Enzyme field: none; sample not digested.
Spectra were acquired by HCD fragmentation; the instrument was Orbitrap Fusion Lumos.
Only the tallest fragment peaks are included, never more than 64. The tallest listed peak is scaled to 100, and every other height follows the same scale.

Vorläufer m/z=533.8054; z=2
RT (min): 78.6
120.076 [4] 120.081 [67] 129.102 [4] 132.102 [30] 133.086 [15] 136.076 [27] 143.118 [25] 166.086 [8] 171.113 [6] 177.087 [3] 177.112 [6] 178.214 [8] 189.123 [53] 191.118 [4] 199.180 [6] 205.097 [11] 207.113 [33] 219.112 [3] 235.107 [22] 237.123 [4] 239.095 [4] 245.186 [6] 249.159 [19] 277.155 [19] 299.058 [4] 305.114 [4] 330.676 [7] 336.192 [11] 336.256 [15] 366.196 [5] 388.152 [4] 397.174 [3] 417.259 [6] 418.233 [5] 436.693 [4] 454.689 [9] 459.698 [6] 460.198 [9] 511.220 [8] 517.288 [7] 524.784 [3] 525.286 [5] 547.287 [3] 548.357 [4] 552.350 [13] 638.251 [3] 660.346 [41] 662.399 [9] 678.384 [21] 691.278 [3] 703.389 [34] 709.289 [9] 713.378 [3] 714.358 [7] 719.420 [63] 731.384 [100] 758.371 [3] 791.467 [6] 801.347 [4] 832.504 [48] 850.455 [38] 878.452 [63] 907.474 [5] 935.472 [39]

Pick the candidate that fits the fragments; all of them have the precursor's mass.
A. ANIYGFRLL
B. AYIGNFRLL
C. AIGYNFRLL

The answer is AYIGNFRLL, option B. b and y ions matched to peaks: 3 for A, 7 for B and 4 for C.

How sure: very high
Labelled peaks:
| m/z | ion |
|---|---|
| 120.081 | imm. F |
| 132.102 | y1 |
| 136.076 | imm. Y |
| 207.113 | a2 |
| 235.107 | b2 |
| 245.186 | y2 |
| 417.259 | FRL internal |
| 548.357 | y4 |
| 662.399 | y5 |
| 719.420 | y6 |
| 832.504 | y7 |